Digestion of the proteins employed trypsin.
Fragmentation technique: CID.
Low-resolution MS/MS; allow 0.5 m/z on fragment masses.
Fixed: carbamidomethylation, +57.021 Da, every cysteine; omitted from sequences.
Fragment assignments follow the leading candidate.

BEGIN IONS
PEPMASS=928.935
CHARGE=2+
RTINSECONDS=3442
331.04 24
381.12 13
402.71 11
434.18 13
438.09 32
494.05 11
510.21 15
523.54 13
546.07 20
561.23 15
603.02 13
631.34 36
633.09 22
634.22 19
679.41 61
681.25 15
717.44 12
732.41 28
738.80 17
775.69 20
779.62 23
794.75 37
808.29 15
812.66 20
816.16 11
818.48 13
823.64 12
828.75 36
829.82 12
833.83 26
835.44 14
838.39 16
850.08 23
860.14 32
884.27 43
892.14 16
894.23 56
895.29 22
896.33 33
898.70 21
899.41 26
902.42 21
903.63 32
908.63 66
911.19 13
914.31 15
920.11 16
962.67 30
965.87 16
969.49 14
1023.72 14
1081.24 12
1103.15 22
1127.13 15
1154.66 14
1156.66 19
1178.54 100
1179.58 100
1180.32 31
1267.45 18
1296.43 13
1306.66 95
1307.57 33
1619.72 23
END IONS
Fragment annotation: no ion series assigned
Peptide call: none found